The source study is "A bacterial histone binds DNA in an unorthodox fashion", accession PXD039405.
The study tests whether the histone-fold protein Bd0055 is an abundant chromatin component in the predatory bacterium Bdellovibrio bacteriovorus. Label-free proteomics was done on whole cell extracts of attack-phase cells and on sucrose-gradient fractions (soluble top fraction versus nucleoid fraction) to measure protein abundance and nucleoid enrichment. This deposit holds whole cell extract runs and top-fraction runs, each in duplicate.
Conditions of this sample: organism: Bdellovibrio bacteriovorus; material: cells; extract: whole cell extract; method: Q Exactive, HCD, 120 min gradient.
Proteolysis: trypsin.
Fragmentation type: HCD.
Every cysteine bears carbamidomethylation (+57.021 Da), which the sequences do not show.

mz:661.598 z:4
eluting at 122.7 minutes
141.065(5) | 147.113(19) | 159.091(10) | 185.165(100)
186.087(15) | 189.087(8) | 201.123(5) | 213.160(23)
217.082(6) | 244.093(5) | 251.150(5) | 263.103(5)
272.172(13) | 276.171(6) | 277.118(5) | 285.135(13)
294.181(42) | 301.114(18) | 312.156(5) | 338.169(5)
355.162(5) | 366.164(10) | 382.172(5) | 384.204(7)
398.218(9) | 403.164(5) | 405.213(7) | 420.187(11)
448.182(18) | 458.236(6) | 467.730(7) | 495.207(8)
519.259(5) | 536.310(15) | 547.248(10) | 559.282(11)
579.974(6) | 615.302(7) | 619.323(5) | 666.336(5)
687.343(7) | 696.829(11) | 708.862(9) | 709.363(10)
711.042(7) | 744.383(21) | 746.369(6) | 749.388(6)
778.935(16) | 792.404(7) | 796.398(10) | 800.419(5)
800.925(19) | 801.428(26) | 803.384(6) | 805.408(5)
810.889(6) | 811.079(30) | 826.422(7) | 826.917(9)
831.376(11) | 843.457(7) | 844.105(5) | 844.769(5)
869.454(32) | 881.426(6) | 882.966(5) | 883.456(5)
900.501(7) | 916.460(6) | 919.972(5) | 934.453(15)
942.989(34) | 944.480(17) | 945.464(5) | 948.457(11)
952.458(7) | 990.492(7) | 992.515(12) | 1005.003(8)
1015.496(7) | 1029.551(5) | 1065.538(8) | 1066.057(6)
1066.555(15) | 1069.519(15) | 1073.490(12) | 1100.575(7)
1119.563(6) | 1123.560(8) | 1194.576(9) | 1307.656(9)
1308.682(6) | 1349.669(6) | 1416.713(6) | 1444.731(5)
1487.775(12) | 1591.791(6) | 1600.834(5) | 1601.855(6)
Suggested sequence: LVGGADFVFHLAGVNRPQNDLEFK
ID confidence: 99%
Matched intensity: 54%
Source protein: Capsular polysaccharide synthesis enzyme Cap5F (capF, Q6MME1)
Order not fixed by the main ion series: G3-A5, G13-N15, P17-D20, L21-E22
Peak annotations: 185.165 = a2, 294.181 = y2, 942.989 = y16^2, 869.454 = y15^2, 811.079 = y22^3, 801.428 = y14^2 M+1, 213.160 = b2, 744.383 = y13^2, 800.925 = y14^2, 147.113 = y1, 301.114 = internal-GGAD, 186.087 = internal-GGA, 536.310 = y4, 1066.555 = y18^2 M+1, 285.135 = internal-FH, 1487.775 = y13, 992.515 = y17^2, 709.363 = y12^2 M+1, 708.862 = y12^2, 398.218 = internal-FHL, 1123.560 = y19^2, 990.492 = y8, 792.404 = y14-NH3^2, 711.042 = y18^3, 384.204 = internal-VFH, 405.213 = y3-H2O, 749.388 = b15^2, 579.974 = y15^3, 1066.057 = y18^2, 276.171 = y2-H2O, 1416.713 = y12, 1600.834 = y14, 251.150 = internal-HL, 277.118 = internal-EF, 263.103 = internal-DF, 844.105 = y23^3, 244.093 = internal-GAD
Looks chimeric with: DTLWEVHALDLQTGEPR/3 at m/z 660.67, with 217.082 = b2, 272.172 = y2, 458.236 = y4, 559.282 = y5, 687.343 = y6, 952.458 = b8, 1065.538 = b9